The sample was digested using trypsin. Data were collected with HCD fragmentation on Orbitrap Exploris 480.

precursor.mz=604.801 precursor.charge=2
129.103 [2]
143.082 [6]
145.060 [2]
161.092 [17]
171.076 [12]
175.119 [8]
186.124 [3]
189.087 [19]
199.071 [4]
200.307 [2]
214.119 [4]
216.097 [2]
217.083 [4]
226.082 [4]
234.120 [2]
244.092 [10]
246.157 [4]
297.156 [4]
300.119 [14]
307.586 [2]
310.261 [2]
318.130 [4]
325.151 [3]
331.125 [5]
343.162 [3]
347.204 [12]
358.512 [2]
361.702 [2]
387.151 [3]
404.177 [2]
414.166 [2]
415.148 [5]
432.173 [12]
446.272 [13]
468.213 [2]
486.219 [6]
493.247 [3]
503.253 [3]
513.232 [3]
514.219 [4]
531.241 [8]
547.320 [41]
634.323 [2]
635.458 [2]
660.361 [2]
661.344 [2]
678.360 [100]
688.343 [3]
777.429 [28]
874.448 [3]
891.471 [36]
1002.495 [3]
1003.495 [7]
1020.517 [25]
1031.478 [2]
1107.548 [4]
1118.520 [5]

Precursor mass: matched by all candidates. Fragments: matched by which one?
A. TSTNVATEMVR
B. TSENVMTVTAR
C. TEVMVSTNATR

Answer B: TSENVMTVTAR.

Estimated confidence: 0.99
Peak identities: 161.09 a2, 171.08 b2-H2O, 175.12 y1, 186.12 internal NV-CO, 189.09 b2, 199.07 internal SE-H2O, 214.12 internal NV, 216.10 internal EN-CO, 217.08 internal SE, 226.08 internal EN-H2O, 244.09 internal EN, 246.16 y2, 300.12 b3-H2O, 318.13 b3, 325.15 internal ENV-H2O, 331.13 internal SEN, 343.16 internal ENV, 347.20 y3, 404.18 a4, 414.17 b4-H2O, 415.15 b4-NH3, 432.17 b4, 446.27 y4, 513.23 b5-H2O, 514.22 b5-NH3, 531.24 b5, 547.32 y5, 678.36 y6, 777.43 y7, 874.45 y8-NH3, 891.47 y8, 1002.50 y9-H2O, 1003.50 y9-NH3, 1020.52 y9, 1107.55 y10